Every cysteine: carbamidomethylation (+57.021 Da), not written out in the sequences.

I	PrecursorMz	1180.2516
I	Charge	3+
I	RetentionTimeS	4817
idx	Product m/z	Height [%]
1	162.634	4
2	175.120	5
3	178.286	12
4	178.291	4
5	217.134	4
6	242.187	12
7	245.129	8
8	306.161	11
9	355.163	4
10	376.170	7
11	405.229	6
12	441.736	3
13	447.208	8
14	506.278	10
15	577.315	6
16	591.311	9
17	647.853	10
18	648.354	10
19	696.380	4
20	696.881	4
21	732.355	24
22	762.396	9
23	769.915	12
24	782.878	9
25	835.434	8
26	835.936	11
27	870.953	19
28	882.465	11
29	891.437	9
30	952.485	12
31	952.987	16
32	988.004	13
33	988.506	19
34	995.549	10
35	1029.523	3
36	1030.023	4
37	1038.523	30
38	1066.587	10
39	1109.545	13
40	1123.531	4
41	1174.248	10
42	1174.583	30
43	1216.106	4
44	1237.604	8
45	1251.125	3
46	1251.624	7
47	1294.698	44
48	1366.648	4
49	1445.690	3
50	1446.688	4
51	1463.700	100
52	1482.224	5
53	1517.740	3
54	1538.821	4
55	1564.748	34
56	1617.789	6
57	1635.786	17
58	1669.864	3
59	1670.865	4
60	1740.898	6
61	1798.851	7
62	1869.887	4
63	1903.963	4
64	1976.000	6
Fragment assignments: 175.12 y_1; 306.16 y_2; 405.23 y_3; 506.28 y_4; 577.32 y_5; 648.35 y_6; 762.40 y_7; 891.44 y_8; 1109.55 y_10; 1237.60 y_11; 1366.65 y_12; 1463.70 y_13; 732.36 y_13^2; 1564.75 y_14; 782.88 y_14^2; 1635.79 y_15; 1798.85 y_16; 1869.89 y_17; 882.47 b_8; 441.74 b_8^2; 995.55 b_9; 1066.59 b_10; 591.31 b_11^2; 1294.70 b_12; 647.85 b_12^2; 696.38 b_13^2; 1538.82 b_14; 769.92 b_14^2; 1669.86 b_15; 835.43 b_15^2; 1740.90 b_16; 870.95 b_16^2; 1903.96 b_17; 952.49 b_17^2; 988.00 b_18^2; 1251.13 b_23^2; 245.13 y_4-NH3^2; 1445.69 y_13-H2O; 1617.79 y_15-H2O; 1029.52 b_19-H2O^2; 1030.02 b_19-NH3^2; 1174.25 prec-H2O^3; 1174.58 prec-NH3^3; 355.16 internal PEQ; 376.17 internal PFM; 447.21 internal PFMA; 696.88 b_13^2 M+1; 835.94 b_15^2 M+1; 952.99 b_17^2 M+1; 988.51 b_18^2 M+1; 1251.62 b_23^2 M+1; 1446.69 y_13-H2O M+1; 1670.87 b_15 M+1
Putative IDs:
1. RGAPNCLLLADLPFMAYATPEQAFENAATVMR: 99%
Mods: only the fixed ones
Theoretical neutral mass: 3537.7207 Da
Error: +3.5 ppm
Matched intensity: 87%
Backbone bonds with an ion: 24 of 31
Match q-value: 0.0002

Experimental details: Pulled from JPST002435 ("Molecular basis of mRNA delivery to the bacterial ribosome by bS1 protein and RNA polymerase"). The sample originates from Escherichia coli. The sample: fraction: peptide SEC fraction 6. Digestion enzyme: trypsin. Spectra were acquired by HCD fragmentation; the instrument was Orbitrap Fusion Lumos.